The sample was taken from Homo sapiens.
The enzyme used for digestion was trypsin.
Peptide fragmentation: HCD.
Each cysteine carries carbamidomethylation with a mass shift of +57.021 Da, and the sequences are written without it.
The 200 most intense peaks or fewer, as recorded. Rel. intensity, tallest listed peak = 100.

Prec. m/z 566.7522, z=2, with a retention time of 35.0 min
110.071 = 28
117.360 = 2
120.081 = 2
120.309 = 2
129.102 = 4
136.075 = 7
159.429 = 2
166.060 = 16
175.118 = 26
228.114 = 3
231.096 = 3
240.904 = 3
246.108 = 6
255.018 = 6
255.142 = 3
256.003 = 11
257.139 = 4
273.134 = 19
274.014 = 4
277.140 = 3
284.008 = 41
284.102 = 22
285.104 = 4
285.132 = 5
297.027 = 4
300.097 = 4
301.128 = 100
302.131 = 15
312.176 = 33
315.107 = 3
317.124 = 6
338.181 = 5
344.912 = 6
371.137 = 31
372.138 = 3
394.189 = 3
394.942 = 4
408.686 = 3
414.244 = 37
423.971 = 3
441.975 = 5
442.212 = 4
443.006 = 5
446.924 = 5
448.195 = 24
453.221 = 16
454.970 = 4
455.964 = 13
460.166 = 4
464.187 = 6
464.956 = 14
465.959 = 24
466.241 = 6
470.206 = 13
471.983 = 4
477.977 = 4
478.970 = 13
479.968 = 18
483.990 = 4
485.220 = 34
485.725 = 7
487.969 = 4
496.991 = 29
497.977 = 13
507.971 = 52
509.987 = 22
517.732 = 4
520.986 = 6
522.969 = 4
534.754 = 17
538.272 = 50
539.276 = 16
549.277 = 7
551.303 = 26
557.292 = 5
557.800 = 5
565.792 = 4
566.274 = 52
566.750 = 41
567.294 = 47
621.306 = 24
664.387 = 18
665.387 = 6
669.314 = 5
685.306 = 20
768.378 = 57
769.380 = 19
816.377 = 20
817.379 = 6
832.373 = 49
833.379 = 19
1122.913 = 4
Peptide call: YHFM(ox)PEHR - 99%
PTMs: oxidation on M4
Explained intensity: 46%
Bond coverage: 6 of 7
Species: Homo sapiens
Precursor neutral mass: 1131.490 Da
Order not fixed by the main ion series: P5-E6
Peak identities: 175.118: y1, 312.176: y2, 538.272: y4, 685.306: y5, 832.373: y6, 485.220: y7++, 301.128: b2, 448.195: b3, 621.306: y5-CH4SO, 768.378: y6-CH4SO, 453.221: y7-CH4SO++, 273.134: a2, 534.754: parent-CH4SO++, 566.750: parent++, 110.071: H immonium, 120.081: F immonium, 136.075: Y immonium, 302.131: b2 isotope, 485.725: y7++ isotope, 539.276: y4 isotope, 769.380: y6-CH4SO isotope, 833.379: y6 isotope